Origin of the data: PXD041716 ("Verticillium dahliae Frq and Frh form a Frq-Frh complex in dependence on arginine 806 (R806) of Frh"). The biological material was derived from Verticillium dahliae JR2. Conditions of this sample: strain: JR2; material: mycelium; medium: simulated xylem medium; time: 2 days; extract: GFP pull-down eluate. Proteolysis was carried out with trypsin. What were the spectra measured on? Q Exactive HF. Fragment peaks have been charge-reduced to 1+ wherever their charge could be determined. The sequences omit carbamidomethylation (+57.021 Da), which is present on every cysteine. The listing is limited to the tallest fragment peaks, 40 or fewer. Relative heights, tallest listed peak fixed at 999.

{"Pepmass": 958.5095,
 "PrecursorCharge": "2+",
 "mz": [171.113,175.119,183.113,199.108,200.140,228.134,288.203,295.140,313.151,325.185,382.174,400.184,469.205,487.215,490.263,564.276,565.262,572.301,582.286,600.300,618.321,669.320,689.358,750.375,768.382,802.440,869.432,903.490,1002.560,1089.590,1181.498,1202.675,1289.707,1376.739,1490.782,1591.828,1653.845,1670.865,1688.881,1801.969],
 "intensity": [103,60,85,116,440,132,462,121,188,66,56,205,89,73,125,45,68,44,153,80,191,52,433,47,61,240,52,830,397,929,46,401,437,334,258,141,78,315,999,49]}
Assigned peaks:
- 171.113: internal PT-28
- 175.119: y1
- 199.108: internal PT
- 200.140: a2
- 228.134: b2
- 288.203: y2
- 295.140: internal PTN-18
- 313.151: internal PTN
- 325.185: b3
- 400.184: internal PTNS
- 487.215: internal PTNSS
- 490.263: y4
- 600.300: internal PTNSSL
- 618.321: y5
- 689.358: y6
- 802.440: y7
- 903.490: y8
- 1002.560: y9
- 1089.590: y10
- 1202.675: y11
- 1289.707: y12
- 1376.739: y13
- 1490.782: y14
- 1591.828: y15
- 1670.865: y16-18
- 1688.881: y16
- 1801.969: y17
Ranking:
* NLPTNSSLSVTLAQSDLR (confident)
Monoisotopic mass: 1915.0011 Da
Mass error: +1.8 ppm
Matched intensity: 90%
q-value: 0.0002
Observed mass: 1915.004 Da
Termini: one end was not made by the enzyme